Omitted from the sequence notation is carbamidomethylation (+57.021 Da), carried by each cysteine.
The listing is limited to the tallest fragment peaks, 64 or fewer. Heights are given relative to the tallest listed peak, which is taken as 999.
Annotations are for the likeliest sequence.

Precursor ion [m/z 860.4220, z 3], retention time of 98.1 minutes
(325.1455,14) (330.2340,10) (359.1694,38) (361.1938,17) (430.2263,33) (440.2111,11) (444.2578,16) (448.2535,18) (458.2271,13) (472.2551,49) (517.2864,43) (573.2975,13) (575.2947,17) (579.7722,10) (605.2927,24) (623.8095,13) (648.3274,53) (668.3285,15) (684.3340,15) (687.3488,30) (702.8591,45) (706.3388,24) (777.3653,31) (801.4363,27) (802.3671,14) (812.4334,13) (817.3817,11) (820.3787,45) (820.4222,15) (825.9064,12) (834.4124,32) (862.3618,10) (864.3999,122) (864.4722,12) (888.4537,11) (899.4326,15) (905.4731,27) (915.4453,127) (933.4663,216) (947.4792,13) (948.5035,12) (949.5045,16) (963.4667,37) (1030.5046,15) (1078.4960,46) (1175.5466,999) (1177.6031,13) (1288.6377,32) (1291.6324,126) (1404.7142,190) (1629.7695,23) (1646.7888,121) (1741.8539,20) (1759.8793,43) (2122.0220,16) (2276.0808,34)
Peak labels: 361.1938 = y2; 517.2864 = y4; 648.3274 = y5; 777.3653 = y6; 864.3999 = y7; 963.4667 = y8; 1078.4960 = y9; 1175.5466 = y10; 1288.6377 = y11; 1646.7888 = y14; 1759.8793 = y15; 2122.0220 = y18; 458.2271 = b5; 605.2927 = b6; 706.3388 = b7; 820.3787 = b8; 933.4663 = b9; 1030.5046 = b10; 1177.6031 = b11; 1291.6324 = b12; 1404.7142 = b13; 579.7722 = y10-NH3 2+; 1629.7695 = y14-NH3; 1741.8539 = y15-H2O; 440.2111 = b5-H2O; 802.3671 = b8-H2O; 915.4453 = b9-H2O; 430.2263 = a5; 905.4731 = a9; 359.1694 = int. PFN; 472.2551 = int. NIPF; 684.3340 = int. PFNIPD
Leading candidate: ATDGIFTNIPFNIPDVSEMGVWR
Certainty: 99%
Molecular formula: C117H175N29O35S
Calculated mass: 2578.2526 Da
Error: -3.3 ppm
Share of listed intensity explained: 86%
Bond coverage: 16 of 22
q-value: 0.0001
Observed mass: 2578.244 Da

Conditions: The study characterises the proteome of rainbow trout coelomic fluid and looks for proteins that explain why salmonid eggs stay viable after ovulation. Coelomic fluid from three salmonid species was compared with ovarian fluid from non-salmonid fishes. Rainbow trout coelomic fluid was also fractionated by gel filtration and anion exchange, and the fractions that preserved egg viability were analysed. Digestion protease: trypsin. Tandem mass spectra were obtained on timsTOF Pro.